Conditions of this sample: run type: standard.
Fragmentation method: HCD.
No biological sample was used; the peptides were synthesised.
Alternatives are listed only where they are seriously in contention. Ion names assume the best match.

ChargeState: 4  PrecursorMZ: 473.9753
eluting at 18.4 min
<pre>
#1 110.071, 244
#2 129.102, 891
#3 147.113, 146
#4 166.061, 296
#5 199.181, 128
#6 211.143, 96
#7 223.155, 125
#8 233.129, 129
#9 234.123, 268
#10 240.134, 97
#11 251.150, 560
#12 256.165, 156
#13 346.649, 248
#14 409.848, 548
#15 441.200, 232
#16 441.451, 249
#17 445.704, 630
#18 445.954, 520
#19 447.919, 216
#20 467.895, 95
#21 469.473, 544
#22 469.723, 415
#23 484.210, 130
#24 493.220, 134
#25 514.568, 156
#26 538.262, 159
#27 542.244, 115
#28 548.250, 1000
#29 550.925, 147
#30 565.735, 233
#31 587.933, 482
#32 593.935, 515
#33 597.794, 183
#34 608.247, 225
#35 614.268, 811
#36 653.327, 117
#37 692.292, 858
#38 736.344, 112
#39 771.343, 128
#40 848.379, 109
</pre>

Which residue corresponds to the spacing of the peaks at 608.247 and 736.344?
The two peaks differ by 128.097; this matches lysine (K), residue mass 128.095.

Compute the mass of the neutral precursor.
The calculation (m/z − 1.00728) × 4 returns 1891.872 Da.

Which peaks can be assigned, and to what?
immonium H	110.07
y1-18	129.10
y1	147.11
a2	223.16
b2	251.15
y9(3+)	409.85
y14(4+)	445.70
y14(4+)+i	445.95
precursor-18(4+)	469.47
precursor-17(4+)	469.72
y7(2+)	484.21
y3	493.22
y12(3+)	514.57
b5	538.26
y13(3+)	548.25
y14(3+)	593.94
y4	608.25
y9(2+)	614.27
y5	736.34
y12(2+)	771.34

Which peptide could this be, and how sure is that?
1) IHTGEKPYAC[+57.0215]KDC[+57.0215]WK, 99%